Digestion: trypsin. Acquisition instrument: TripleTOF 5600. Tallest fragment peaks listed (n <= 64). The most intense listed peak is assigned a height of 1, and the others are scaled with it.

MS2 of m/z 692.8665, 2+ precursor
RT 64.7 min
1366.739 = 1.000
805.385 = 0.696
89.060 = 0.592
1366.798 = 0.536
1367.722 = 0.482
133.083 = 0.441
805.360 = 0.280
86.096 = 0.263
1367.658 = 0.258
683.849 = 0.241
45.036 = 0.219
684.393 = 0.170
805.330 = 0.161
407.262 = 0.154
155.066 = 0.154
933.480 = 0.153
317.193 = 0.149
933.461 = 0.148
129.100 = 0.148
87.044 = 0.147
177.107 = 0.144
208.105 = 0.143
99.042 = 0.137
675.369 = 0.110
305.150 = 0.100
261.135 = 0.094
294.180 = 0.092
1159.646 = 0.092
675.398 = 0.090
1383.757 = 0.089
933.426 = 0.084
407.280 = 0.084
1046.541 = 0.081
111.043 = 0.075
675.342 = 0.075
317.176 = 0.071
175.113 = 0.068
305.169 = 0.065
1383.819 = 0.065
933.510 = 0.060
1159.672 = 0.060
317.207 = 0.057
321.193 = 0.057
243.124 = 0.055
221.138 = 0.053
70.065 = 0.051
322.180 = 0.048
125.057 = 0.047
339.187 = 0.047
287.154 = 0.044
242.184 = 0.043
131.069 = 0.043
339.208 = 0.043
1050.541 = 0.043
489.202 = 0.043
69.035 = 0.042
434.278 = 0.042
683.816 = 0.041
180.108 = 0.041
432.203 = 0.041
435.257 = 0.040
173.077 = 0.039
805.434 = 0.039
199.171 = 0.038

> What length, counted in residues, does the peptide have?
Length: 12 residues.

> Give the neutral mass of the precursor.
(m/z − 1.00728) × 2 = 1383.718 Da.

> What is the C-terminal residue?
That is arginine (R).

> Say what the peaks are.
y1 +R	175.113
y3 +AA	317.193
y4 +D	432.203
y7 +PFE	805.385
y8 +K	933.480
y9 +I	1046.541
y10 +L	1159.646
b3 +QPL	339.208
b2-H2O	208.105
b3-H2O	321.193
b3-NH3	322.180
b4-H2O	434.278
b4-NH3	435.257
b9-H2O	1050.541
precursor-NH3++	684.393
int(PFED)	489.202
imm(P)	70.065
imm(L/I)	86.096

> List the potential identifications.
QPLIKPFEDAAR (confidence 99%)

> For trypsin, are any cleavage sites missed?
No missed sites.

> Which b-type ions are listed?
b3.